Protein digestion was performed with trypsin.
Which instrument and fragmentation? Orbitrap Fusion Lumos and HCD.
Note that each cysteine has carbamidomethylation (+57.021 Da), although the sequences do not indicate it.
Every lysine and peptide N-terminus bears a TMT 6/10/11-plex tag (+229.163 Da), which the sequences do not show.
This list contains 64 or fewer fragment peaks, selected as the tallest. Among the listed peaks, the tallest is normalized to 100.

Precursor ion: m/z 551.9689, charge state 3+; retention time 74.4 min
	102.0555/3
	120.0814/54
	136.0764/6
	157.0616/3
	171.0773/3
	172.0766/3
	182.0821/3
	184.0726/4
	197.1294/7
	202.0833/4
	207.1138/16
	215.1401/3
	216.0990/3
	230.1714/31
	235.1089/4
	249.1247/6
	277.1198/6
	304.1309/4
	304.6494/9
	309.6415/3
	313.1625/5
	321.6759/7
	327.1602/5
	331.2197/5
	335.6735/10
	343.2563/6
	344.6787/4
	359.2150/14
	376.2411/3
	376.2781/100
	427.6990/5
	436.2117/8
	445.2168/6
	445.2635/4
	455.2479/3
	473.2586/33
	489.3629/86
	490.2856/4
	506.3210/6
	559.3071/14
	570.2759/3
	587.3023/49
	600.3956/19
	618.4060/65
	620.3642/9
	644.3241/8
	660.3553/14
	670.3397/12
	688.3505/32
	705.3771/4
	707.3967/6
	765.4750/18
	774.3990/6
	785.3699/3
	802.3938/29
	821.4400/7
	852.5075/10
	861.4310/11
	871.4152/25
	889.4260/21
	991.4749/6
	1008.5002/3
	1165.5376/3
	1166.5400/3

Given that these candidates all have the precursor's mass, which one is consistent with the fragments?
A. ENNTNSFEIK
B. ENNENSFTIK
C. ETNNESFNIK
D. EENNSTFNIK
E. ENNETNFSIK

The peptide is ENNTNSFEIK (A). Matched fragment ions of the b and y series: 12 for A, 6 for B, 5 for C, 4 for D and 6 for E.

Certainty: 99%
Peaks accounted for: 102.06 immonium E; 120.08 immonium F; 184.07 int(NS-H2O); 202.08 int(NS); 207.11 int(SF-CO); 216.10 int(NT); 230.17 tag ion; 235.11 int(SF); 249.12 int(FE-CO); 277.12 int(FE); 331.22 a1; 359.22 b1; 376.28 y1; 445.26 a2; 455.25 b2-H2O; 473.26 b2; 489.36 y2; 559.31 a3; 570.28 b3-NH3; 587.30 b3; 600.40 y3-H2O; 618.41 y3; 660.36 a4; 670.34 b4-H2O; 688.35 b4; 765.48 y4; 774.40 a5; 785.37 b5-NH3; 802.39 b5; 852.51 y5; 861.43 a6; 871.42 b6-H2O; 889.43 b6; 1165.54 b8; 1166.54 b8+i